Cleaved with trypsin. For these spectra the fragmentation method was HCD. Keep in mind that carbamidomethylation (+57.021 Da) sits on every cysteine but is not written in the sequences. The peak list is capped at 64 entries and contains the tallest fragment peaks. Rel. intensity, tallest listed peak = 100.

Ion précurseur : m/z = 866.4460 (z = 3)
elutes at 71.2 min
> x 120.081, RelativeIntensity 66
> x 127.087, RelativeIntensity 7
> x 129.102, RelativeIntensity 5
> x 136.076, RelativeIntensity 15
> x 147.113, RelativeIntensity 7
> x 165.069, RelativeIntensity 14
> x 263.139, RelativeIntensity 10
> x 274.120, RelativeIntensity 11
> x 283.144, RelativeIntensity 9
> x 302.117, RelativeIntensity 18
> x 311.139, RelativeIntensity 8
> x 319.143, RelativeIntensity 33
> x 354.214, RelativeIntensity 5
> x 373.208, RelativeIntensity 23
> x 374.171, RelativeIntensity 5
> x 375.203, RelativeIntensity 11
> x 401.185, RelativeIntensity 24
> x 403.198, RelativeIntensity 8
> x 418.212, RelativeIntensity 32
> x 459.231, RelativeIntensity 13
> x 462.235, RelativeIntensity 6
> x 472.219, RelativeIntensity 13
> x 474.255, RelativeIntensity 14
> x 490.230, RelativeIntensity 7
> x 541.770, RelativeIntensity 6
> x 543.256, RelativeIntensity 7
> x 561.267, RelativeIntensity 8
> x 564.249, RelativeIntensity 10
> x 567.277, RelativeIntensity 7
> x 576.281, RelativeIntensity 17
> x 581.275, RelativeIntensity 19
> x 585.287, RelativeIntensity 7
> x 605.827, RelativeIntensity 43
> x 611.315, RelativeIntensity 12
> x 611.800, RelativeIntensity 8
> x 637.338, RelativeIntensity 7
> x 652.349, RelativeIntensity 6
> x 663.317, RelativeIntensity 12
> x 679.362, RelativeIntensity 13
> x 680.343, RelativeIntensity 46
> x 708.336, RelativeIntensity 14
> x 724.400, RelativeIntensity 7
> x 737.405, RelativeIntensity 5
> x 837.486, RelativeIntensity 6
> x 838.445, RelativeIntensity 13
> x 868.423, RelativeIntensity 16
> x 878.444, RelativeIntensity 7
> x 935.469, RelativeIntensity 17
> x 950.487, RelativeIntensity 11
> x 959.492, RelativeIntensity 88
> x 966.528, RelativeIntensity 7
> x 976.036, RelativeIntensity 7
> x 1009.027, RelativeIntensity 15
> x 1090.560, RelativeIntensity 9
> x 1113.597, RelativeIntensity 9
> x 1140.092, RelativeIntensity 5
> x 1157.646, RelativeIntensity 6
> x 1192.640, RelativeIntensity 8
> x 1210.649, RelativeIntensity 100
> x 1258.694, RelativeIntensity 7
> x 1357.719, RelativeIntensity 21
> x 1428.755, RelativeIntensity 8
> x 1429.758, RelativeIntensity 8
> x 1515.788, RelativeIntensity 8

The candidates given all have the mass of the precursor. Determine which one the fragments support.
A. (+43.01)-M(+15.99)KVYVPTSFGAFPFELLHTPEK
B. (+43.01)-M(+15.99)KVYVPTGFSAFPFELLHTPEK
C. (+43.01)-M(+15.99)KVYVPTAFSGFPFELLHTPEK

Answer: B
Matching the b and y ions to the spectrum gives 23 for A, 26 for B and 21 for C.

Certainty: very strong, 99%
Peak labels: [(120.081, "imm. F"), (129.102, "y1-H2O"), (136.076, "imm. Y"), (147.113, "y1"), (263.139, "internal VY"), (302.117, "b2-NH3"), (319.143, "b2"), (354.214, "b3-CH4SO"), (373.208, "y3"), (374.171, "internal PFE"), (401.185, "b3-NH3"), (403.198, "internal PTGF"), (418.212, "b3"), (459.231, "b8-H2O++"), (474.255, "y4"), (490.230, "internal PTGFS"), (541.770, "b9++"), (561.267, "internal PTGFSA"), (564.249, "b4-NH3"), (576.281, "b10-H2O++"), (581.275, "b4"), (585.287, "b10++"), (605.827, "y10++"), (611.315, "y5"), (611.800, "b11-H2O++"), (652.349, "a5"), (663.317, "b5-NH3"), (679.362, "y11++"), (680.343, "b5"), (724.400, "y6"), (837.486, "y7"), (878.444, "b7"), (935.469, "b8"), (950.487, "y17-H2O++"), (959.492, "y17++"), (966.528, "y8"), (1009.027, "y18++"), (1090.560, "y19++"), (1113.597, "y9"), (1140.092, "y20++"), (1192.640, "y10-H2O"), (1210.649, "y10"), (1357.719, "y11"), (1428.755, "y12"), (1429.758, "y12 isotope"), (1515.788, "y13")]